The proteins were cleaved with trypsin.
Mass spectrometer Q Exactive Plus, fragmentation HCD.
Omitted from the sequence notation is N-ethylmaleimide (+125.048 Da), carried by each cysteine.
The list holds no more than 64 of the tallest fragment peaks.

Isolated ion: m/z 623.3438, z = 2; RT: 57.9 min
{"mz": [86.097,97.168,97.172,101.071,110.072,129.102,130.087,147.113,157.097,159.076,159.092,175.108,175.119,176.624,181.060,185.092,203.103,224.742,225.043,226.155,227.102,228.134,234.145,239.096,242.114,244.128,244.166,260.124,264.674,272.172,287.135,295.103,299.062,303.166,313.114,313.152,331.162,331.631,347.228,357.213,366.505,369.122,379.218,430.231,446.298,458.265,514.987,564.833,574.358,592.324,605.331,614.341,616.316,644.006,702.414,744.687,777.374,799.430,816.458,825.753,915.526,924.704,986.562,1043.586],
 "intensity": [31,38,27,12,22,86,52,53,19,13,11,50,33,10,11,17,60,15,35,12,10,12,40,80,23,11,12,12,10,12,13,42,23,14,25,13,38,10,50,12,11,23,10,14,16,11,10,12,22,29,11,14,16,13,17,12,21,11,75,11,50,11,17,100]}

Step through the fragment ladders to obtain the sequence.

The neutral mass calculated from the precursor m/z 623.3438 and charge 2+ is 1244.673 Da.

For the y series, read from the C-terminus and start from water plus a proton (19.018):
y1 147.113: +128.095 = K
y2 234.145: +87.032 = S
y3 347.228: +113.083 = L/I
y4 446.298: +99.070 = V
y5 574.358: +128.060 = Q
y6 702.414: +128.056 = Q
y7 816.458: +114.044 = N
y8 915.526: +99.068 = V
y9 986.562: +71.036 = A
y10 1043.586: +57.024 = G
Gap from the last y ion to MH+: 202.09 = a mass that would fit A + M, or T + T

The b series goes from the N-terminus, and its starting value is a proton (1.007):
b2 203.103: +202.096 = a mass that would fit A + M, or T + T
b3 260.124: +57.021 = G
b4 331.162: +71.038 = A
b5 430.231: +99.069 = V

The steps fix (202.096 Da)GAVNQQVLSK, where a mass stands for residues that they leave open. L stands for leucine or isoleucine, which have the same mass.

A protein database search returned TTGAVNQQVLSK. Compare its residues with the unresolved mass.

202.096 Da is TT, whose residues add up to 202.095.
Peptide mass: 1244.672 Da (calculated).

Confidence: 0.99
What each peak is:
86.097,imm L/I
101.071,imm Q
129.102,y1-H2O
130.087,y1-NH3
147.113,y1
159.076,int(TG)
175.108,a2
185.092,b2-H2O
203.103,b2
228.134,int(QV)
234.145,y2
242.114,b3-H2O
260.124,b3
303.166,a4
313.152,b4-H2O
331.162,b4
347.228,y3
430.231,b5
446.298,y4
458.265,y8^2
574.358,y5
614.341,prec-H2O^2
702.414,y6
799.430,y7-NH3
816.458,y7
915.526,y8
986.562,y9
1043.586,y10